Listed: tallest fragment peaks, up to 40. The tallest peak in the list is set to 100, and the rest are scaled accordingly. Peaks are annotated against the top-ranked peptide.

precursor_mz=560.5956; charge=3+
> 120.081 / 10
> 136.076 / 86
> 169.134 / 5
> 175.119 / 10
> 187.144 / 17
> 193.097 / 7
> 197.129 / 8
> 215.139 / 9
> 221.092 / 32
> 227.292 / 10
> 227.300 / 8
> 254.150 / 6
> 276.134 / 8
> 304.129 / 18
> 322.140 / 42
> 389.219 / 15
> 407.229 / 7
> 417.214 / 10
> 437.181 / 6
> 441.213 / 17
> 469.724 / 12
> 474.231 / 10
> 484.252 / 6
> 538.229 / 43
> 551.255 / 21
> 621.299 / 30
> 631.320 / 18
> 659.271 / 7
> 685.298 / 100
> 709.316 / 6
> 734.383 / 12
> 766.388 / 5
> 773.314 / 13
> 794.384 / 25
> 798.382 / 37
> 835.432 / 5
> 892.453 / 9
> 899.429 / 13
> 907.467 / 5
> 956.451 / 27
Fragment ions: 136.076 = imm Y; 794.384 = b6; 631.320 = b5; 773.314 = y6; 120.081 = imm F; 659.271 = y5; 484.252 = b4; 709.316 = y6-64; 766.388 = a6; 907.467 = b7
Likeliest peptide: TRPEFYLNSYM[+15.9949]N[+0.9840]K - medium, 65%; alternatively anything else - very low, 35%
Measured neutral mass: 1678.765 Da

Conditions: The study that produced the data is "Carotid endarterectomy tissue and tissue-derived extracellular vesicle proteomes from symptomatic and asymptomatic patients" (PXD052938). Sample source (organism): Homo sapiens. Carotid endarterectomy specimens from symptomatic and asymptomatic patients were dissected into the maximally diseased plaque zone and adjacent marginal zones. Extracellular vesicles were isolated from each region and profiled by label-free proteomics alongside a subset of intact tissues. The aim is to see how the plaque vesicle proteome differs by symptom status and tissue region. Peptides were produced with trypsin as the protease. The spectra come from Orbitrap Exploris 480, and fragmentation was by HCD.